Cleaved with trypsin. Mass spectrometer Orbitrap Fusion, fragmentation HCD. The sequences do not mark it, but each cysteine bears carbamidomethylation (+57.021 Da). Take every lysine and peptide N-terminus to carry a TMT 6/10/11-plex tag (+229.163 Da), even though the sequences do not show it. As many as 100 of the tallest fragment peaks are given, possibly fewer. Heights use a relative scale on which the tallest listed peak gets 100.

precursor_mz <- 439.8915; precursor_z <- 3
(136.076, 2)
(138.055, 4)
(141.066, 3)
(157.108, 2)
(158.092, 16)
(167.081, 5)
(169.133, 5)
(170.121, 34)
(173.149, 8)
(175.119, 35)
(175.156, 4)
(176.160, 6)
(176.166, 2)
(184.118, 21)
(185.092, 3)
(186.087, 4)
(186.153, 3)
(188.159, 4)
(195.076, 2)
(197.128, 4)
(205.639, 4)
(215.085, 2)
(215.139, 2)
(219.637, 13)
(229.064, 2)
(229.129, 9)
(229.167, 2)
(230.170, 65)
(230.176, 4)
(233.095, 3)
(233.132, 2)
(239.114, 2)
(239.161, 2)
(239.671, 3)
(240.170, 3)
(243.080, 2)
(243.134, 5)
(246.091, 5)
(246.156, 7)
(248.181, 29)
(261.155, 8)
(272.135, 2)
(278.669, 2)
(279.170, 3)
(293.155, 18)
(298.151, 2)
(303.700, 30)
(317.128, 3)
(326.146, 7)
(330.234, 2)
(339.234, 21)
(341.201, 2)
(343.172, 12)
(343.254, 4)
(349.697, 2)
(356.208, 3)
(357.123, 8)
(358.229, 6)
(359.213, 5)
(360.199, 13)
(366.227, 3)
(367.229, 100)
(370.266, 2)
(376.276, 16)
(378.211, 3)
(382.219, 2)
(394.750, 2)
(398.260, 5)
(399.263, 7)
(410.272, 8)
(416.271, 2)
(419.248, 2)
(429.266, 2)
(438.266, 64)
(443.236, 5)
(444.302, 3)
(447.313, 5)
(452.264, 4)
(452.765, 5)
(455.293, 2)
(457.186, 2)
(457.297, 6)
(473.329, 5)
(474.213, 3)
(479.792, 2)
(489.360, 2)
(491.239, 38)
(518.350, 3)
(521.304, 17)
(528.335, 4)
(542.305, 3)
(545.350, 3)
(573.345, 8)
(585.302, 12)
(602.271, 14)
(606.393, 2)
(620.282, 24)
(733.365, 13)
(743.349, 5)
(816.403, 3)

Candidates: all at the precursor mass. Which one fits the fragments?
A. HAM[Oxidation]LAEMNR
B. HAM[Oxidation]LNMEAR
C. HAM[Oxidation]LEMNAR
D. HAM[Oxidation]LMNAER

The peptide is HAM[Oxidation]LEMNAR (C).

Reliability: 99%
Peak identities:
157.108: y1-H2O
158.092: y1-NH3
175.119: y1
184.118: b1^2
186.087: internal NA
215.139: internal LE-CO
219.637: b2^2
229.129: y2-NH3
230.170: intact tag
243.134: internal LE
246.091: internal MN
246.156: y2
293.155: b3^2
317.128: internal MNA
339.234: a1
343.172: y3-NH3
349.697: b4^2
360.199: y3
367.229: b1
410.272: a2
438.266: b2
474.213: y4-NH3
491.239: y4
521.304: b3-CH4SO
585.302: b3
602.271: y5-H2O
620.282: y5
733.365: y6
816.403: y7-CH4SO